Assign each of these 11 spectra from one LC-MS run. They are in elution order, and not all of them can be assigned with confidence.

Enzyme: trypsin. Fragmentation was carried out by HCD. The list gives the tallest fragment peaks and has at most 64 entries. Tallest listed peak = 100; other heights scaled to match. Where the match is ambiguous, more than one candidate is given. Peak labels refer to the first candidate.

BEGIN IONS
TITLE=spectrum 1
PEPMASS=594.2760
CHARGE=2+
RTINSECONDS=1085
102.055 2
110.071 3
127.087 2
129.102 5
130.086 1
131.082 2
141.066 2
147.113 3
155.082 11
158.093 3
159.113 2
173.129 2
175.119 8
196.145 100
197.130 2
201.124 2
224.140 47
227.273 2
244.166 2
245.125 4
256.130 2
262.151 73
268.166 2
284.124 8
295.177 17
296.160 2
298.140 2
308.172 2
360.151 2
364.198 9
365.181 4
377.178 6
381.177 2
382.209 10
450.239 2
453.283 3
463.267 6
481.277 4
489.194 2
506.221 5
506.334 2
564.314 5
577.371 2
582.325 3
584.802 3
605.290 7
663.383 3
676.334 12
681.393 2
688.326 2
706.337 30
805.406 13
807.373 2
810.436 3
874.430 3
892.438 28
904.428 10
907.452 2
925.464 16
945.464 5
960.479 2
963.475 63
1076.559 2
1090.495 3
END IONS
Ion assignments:
- y1, 147.113
- y4, 450.239
- y6, 676.334
- y7, 807.373
- y8, 904.428
- y10, 1090.495
- b2, 155.082
- b3, 284.124
- b4, 381.177
- y1-H2O, 129.102
- y1-NH3, 130.086
- a2, 127.087
- a3, 256.130
- Imm-E, 102.055
Ranking:
1. PGEPMPEATMK: fairly confident
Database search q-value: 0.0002

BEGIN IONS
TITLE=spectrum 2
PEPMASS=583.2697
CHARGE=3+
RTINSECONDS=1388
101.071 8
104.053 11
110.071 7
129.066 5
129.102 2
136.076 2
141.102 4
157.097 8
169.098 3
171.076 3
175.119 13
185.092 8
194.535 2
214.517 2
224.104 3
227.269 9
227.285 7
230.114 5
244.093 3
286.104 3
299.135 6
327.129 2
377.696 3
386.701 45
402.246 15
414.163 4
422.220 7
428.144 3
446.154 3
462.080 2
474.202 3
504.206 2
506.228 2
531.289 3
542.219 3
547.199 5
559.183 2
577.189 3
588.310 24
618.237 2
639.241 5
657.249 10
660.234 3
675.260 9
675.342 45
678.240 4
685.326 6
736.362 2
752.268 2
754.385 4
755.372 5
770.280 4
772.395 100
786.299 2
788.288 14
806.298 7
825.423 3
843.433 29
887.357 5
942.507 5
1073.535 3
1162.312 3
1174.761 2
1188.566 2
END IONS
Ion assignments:
- y1, 175.119
- y4, 402.246
- y5, 531.289
- y6, 588.310
- y7, 675.342
- y8, 772.395
- y8²⁺, 386.701
- y9, 843.433
- y9²⁺, 422.220
- y10, 942.507
- y11, 1073.535
- y12, 1188.566
- b2, 129.066
- b3, 230.114
- b8, 675.260
- b9, 806.298
- y8-H2O, 754.385
- y8-NH3, 755.372
- y8-H2O²⁺, 377.696
- y9-H2O, 825.423
- b4-H2O, 299.135
- b5-H2O, 414.163
- b7-H2O, 542.219
- b8-H2O, 657.249
- b9-H2O, 788.288
- b10-H2O, 887.357
- a2, 101.071
- int. AP-CO, 141.102
- int. PS-CO, 157.097
- int. AP, 169.098
- int. PS, 185.092
- int. DGA, 244.093
- Imm-M, 104.053
Ranking:
1. GATSDGADMVAPSGEGAVR: confident
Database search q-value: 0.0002

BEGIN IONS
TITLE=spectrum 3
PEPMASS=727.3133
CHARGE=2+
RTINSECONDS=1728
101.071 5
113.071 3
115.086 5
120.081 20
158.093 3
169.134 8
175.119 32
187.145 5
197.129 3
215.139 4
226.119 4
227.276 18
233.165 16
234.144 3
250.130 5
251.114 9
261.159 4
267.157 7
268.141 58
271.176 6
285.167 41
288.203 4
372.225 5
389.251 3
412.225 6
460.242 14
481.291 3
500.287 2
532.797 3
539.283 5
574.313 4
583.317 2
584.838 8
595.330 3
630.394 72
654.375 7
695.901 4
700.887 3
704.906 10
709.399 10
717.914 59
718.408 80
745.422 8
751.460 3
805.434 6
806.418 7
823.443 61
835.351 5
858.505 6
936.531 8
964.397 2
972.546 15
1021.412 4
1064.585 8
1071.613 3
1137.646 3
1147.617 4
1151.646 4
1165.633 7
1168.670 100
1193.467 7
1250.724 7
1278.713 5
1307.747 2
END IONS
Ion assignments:
- y2, 234.144
- y4, 460.242
- y7, 835.351
- y8, 964.397
- y9, 1021.412
- y11, 1193.467
- b2, 261.159
- a2, 233.165
- Imm-F, 120.081
Ranking:
1. FLGDGEMDEPESK: leaning

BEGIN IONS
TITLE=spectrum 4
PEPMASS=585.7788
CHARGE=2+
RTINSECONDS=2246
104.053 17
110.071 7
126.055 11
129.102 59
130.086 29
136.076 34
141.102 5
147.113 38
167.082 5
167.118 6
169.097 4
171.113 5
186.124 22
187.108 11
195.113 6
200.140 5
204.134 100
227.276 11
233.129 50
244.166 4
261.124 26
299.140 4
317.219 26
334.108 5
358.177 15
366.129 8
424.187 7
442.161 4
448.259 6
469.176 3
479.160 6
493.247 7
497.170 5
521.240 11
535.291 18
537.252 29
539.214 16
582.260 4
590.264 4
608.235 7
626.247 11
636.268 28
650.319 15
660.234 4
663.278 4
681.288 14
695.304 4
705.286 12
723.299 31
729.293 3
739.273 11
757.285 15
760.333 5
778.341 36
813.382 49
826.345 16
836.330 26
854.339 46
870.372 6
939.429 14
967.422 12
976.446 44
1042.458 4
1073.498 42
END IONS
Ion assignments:
- y1, 147.113
- y2, 204.134
- y3, 317.219
- y4, 448.259
- y5, 535.291
- y6, 650.319
- y7, 813.382
- y8, 976.446
- y9, 1073.498
- y9²⁺, 537.252
- b2, 195.113
- b3, 358.177
- b4, 521.240
- b5, 636.268
- b6, 723.299
- b7, 854.339
- b8, 967.422
- y1-H2O, 129.102
- y1-NH3, 130.086
- y2-H2O, 186.124
- y2-NH3, 187.108
- b6-H2O, 705.286
- b7-H2O, 836.330
- a2, 167.118
- a4, 493.247
- a6, 695.304
- a7, 826.345
- a8, 939.429
- int. IG, 171.113
- int. PY-CO, 233.129
- int. PY, 261.124
- int. DSM, 334.108
- int. YDS, 366.129
- int. PYY, 424.187
- int. YYD, 442.161
- int. YDSM, 497.170
- int. PYYD, 539.214
- int. PYYDS, 626.247
- int. PYYDSM, 757.285
- Imm-M, 104.053
- Imm-Y, 136.076
Ranking:
1. PPYYDSMIGK: confident
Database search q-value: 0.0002

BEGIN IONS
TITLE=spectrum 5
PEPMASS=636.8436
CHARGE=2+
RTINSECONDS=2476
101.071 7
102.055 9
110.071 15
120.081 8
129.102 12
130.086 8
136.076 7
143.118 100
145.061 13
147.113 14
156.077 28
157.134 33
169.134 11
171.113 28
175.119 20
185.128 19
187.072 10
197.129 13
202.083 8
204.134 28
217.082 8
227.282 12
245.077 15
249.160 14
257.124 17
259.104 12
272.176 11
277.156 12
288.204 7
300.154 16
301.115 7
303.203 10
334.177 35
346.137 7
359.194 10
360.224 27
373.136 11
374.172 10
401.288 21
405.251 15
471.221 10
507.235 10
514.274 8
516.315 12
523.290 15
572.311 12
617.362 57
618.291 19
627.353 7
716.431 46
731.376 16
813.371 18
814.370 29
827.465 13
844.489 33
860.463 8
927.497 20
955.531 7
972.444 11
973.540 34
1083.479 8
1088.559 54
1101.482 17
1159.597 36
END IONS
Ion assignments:
- y1, 175.119
- y2, 288.204
- y3, 401.288
- y4, 516.315
- y5, 617.362
- y6, 716.431
- y7, 844.489
- y8, 973.540
- y9, 1088.559
- y10, 1159.597
- b2, 185.128
- b3, 300.154
- y7-NH3, 827.465
- y8-H2O, 955.531
- a2, 157.134
- int. DEQ, 373.136
- Imm-Q, 101.071
- Imm-E, 102.055
Ranking:
1. IADEQVTDILR: confident
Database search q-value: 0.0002

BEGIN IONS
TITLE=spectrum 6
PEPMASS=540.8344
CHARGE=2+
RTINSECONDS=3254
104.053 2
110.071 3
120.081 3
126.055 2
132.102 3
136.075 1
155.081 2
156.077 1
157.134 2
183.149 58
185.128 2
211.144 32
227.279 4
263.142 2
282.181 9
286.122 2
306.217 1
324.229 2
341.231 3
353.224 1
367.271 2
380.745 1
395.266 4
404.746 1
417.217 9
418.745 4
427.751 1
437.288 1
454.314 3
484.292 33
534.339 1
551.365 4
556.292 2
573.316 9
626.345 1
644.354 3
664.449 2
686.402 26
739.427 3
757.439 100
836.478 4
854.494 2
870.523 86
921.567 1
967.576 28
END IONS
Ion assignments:
- y1, 132.102
- y2, 263.142
- y4, 417.217
- y5, 573.316
- y6, 686.402
- y7, 757.439
- y8, 870.523
- y9, 967.576
- y9²⁺, 484.292
- b2, 211.144
- b3, 324.229
- b4, 395.266
- b6, 664.449
- y5-NH3, 556.292
- b3-H2O, 306.217
- a2, 183.149
- a4, 367.271
- int. PG, 155.081
- int. LA-CO, 157.134
- int. LA, 185.128
- int. PLA, 282.181
- int. PGM, 286.122
- int. ALR, 341.231
- int. LALR, 454.314
- int. PLALR, 551.365
- Imm-M, 104.053
Ranking:
1. LPLALRPGML: confident
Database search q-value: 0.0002

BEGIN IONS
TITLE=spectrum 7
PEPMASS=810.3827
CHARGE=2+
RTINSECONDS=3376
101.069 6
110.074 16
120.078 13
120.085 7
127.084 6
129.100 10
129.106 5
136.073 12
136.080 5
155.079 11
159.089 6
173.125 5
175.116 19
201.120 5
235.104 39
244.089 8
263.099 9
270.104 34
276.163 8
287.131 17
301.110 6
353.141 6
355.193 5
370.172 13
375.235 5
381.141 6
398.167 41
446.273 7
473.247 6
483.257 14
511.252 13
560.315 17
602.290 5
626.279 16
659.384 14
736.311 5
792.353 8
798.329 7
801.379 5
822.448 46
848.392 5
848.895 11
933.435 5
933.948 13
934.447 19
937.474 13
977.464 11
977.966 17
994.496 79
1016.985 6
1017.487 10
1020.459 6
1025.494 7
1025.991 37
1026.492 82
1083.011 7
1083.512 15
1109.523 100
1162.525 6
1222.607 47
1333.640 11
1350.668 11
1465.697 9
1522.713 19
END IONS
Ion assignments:
- y3, 375.235
- y4, 446.273
- y5, 560.315
- y6, 659.384
- y7, 822.448
- y8, 937.474
- y9, 994.496
- y10, 1109.523
- y11, 1222.607
- y12, 1350.668
- y13, 1465.697
- y14, 1522.713
- b4, 398.167
- b5, 511.252
- b6, 626.279
- b8, 798.329
- y9-NH3, 977.464
- y12-NH3, 1333.640
- b4-NH3, 381.141
- a4, 370.172
- a5, 483.257
- parent-H2O²⁺, 801.379
Ranking:
1. PGDQLDGDYVNAVTR: fairly confident
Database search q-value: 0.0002

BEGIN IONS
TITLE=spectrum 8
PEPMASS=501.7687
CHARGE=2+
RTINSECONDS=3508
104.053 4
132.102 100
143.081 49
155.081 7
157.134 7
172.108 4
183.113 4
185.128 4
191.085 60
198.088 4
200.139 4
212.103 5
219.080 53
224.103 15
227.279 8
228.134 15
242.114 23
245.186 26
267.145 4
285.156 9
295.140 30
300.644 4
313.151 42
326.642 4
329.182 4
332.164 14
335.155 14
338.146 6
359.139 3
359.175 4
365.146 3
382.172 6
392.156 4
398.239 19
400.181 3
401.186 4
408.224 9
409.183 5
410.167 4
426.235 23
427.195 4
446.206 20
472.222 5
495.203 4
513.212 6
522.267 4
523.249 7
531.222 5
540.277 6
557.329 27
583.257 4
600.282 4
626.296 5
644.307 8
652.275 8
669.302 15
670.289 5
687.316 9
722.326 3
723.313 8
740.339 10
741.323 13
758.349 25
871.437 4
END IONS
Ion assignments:
- y1, 132.102
- y2, 245.186
- y6, 557.329
- b2, 219.080
- b3, 332.164
- b4, 446.206
- b6, 600.282
- b7, 687.316
- b8, 758.349
- b9, 871.437
- b6-NH3, 583.257
- b7-H2O, 669.302
- b7-NH3, 670.289
- b8-H2O, 740.339
- b8-NH3, 741.323
- a2, 191.085
- int. PG, 155.081
- int. AL-CO, 157.134
- int. AL, 185.128
- int. LN-CO, 200.139
- int. NP, 212.103
- int. PGS-H2O, 224.103
- int. LN, 228.134
- int. PGS, 242.114
- int. PGSA, 313.151
- int. GSAL, 329.182
- int. MLN, 359.175
- int. PGSAL, 426.235
- Imm-M, 104.053
Ranking:
1. SMLNPGSALL: confident
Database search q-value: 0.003

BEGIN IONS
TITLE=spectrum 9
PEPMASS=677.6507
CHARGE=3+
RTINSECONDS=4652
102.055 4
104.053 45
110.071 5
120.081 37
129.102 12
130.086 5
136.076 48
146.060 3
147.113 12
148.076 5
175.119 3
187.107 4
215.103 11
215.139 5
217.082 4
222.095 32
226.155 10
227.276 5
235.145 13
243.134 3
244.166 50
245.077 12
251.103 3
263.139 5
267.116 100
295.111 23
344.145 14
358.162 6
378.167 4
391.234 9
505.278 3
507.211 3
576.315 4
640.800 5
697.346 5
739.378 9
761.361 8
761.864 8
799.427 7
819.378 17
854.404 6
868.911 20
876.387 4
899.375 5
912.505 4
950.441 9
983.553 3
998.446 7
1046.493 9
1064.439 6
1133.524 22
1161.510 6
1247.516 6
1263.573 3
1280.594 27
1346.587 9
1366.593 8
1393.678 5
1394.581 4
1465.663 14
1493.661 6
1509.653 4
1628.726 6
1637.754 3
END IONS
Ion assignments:
- y1, 147.113
- y2, 244.166
- y3, 391.234
- y4, 505.278
- y5, 576.315
- y6, 739.378
- y7, 876.387
- y9, 1046.493
- y10, 1133.524
- y11, 1280.594
- y11²⁺, 640.800
- y12, 1393.678
- y12²⁺, 697.346
- y13²⁺, 761.864
- y14, 1637.754
- y14²⁺, 819.378
- y15²⁺, 868.911
- y16²⁺, 950.441
- b2, 295.111
- y1-H2O, 129.102
- y1-NH3, 130.086
- y2-H2O, 226.155
- y11-NH3, 1263.573
- a2, 267.116
- int. VD-CO, 187.107
- int. VD, 215.103
- int. EI-CO, 215.139
- int. DE-CO, 217.082
- int. YV-CO, 235.145
- int. EI, 243.134
- int. DE, 245.077
- int. LD[Cation:Na], 251.103
- int. YV, 263.139
- int. VDE, 344.145
- int. DEI, 358.162
- int. YVD, 378.167
- int. YVDE, 507.211
- Imm-E, 102.055
- Imm-M, 104.053
- Imm-F, 120.081
- Imm-Y, 136.076
Ranking:
1. MYVDEIFSGLDYANFPK plus a sodium ion in place of a proton (+21.982 Da), site not determined: fairly confident

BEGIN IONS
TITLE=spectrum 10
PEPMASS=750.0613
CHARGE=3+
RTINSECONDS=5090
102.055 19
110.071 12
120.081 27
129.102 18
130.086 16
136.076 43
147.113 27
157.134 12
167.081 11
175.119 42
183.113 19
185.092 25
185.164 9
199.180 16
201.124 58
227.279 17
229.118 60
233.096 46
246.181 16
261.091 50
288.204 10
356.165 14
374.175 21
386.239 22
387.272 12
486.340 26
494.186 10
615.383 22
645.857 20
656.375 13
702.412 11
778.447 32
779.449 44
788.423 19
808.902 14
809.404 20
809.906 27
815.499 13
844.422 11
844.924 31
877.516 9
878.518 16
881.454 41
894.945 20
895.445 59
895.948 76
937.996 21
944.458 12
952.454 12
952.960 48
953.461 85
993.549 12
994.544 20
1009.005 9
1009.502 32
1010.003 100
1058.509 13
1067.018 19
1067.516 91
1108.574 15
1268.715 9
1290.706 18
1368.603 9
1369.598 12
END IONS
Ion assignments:
- y1, 147.113
- y2, 246.181
- y7, 702.412
- y8, 815.499
- y12, 1290.706
- y12²⁺, 645.857
- y15²⁺, 788.423
- y17²⁺, 881.454
- y18²⁺, 937.996
- y19²⁺, 994.544
- b2, 261.091
- b3, 374.175
- y1-H2O, 129.102
- y1-NH3, 130.086
- b3-H2O, 356.165
- a1, 102.055
- a2, 233.096
Ranking:
1. EMLIADGIDPNELLNSLAAVK + a sodium ion in place of a proton (+21.982 Da) (site open): tentative

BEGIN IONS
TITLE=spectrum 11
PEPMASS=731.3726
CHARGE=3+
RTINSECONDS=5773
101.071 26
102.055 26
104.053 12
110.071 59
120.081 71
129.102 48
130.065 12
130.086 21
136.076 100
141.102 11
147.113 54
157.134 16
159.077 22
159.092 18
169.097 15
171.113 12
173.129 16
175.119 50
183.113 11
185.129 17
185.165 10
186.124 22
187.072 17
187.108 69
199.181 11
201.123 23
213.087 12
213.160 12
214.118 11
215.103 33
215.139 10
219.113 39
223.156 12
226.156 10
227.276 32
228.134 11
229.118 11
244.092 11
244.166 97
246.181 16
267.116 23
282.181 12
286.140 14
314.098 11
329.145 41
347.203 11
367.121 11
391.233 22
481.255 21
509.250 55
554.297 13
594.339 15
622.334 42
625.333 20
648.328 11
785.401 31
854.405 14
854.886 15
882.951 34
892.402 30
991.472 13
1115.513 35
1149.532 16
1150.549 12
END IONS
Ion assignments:
- y1, 147.113
- y2, 246.181
- y16²⁺, 882.951
- b2, 215.103
- b3, 329.145
- y1-H2O, 129.102
- y1-NH3, 130.086
- a2, 187.108
- Imm-E, 102.055
Ranking:
1. DVNVPDIGSDEVEVTEILVK plus a sodium ion in place of a proton (+21.982 Da), site not determined: tentative